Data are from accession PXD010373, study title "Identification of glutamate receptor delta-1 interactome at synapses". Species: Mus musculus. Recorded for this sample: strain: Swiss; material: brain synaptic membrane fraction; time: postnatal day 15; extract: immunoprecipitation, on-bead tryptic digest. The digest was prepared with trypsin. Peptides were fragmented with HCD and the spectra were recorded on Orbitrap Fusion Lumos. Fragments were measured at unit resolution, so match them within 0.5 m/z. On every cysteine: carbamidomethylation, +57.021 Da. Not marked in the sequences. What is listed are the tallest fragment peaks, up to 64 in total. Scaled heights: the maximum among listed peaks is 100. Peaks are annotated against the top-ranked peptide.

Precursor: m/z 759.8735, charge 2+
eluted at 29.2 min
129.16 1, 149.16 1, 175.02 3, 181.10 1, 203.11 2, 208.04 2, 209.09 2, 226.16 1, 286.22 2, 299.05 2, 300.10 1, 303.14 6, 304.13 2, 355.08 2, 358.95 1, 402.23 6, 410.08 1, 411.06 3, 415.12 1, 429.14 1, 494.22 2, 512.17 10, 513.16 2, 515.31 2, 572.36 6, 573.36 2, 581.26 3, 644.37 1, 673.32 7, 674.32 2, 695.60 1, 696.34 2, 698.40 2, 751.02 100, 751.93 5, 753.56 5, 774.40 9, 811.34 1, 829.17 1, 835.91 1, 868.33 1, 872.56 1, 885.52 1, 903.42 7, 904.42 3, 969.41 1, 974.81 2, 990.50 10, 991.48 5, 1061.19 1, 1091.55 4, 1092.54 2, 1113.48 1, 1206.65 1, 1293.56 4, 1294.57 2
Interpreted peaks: 175.02 [y1]; 303.14 [y2]; 402.23 [y3]; 515.31 [y4]; 572.36 [y5]; 673.32 [y6]; 774.40 [y7]; 903.42 [y8]; 990.50 [y9]; 1091.55 [y10]; 1293.56 [y12]; 208.04 [b2-H2O]; 209.09 [b2-NH3]; 411.06 [b4-NH3]; 512.17 [b5-NH3]; 751.02 [p-H2O++]; 513.16 [b5-NH3 M+1]; 573.36 [y5 M+1]; 674.32 [y6 M+1]; 904.42 [y8 M+1]; 991.48 [y9 M+1]; 1092.54 [y10 M+1]; 1294.57 [y12 M+1]
Proposed peptide: QPSDTSETTGLVQR
Confidence: confident, 99%
Molecular formula: C61H103N19O26; Error: +0.2 ppm; Cleavages seen: 11 of 13; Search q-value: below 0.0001; Source protein: Rho guanine nucleotide exchange factor 11 (Arhgef11, Q68FM7); Protein's organism: Mus musculus; Observed mass: 1517.732 Da